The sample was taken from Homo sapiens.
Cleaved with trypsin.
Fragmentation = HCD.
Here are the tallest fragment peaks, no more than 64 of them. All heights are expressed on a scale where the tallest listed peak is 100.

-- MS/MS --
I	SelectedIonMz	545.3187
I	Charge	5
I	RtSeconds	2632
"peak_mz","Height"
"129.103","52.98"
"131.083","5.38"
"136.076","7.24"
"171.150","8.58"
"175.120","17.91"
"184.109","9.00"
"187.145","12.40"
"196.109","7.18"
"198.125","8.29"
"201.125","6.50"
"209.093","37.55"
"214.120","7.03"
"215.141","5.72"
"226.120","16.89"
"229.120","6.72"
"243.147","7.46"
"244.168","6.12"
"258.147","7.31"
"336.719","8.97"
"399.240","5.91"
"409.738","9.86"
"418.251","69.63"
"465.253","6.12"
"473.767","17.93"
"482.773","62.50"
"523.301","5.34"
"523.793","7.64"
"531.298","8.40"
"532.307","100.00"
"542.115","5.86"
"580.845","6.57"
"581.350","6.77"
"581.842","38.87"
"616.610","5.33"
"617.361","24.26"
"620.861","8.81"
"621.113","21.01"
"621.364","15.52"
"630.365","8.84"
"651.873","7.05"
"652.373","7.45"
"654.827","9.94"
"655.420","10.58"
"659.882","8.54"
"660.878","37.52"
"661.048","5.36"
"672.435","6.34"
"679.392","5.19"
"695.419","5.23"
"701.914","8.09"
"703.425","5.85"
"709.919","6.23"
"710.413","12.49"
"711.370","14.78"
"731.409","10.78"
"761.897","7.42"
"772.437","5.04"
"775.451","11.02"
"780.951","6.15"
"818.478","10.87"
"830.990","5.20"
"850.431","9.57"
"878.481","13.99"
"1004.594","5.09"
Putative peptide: NKGVSEKYRKLVSAVVEYGGKRVR
Probability correct: 98%
Alternatives: n/a
Modifications: none
Elemental formula: C120H204N38O34
Error: +6.2 ppm
Share of listed intensity explained: 58%
Bonds covered: 12 of 23
Precursor neutral mass: 2721.557 Da
Order not fixed by the main ion series: N1-K2, G3-V4, S5-E6, K7-L11, G19-V23
Identified fragments:
imm Y: 136.076
y1: 175.120
int(VE-28): 201.125
b2-17: 226.120
int(VE): 229.120
b2: 243.147
int(EK): 258.147
y6^2: 336.719
b4: 399.240
y7-17^2: 409.738
y7^2: 418.251
y8-18^2: 473.767
y8^2: 482.773
y9-18^2: 523.301
y9-17^2: 523.793
y9^2: 532.307
y10^2: 581.842
y11^2: 617.361
y12-18^2: 651.873
y12-18^2 iso1: 652.373
y12^2: 660.878
y6: 672.435
b12^2: 701.914
y18^3: 703.425
y13^2: 710.413
b14-17^2: 772.437
y20^3: 775.451
b14^2: 780.951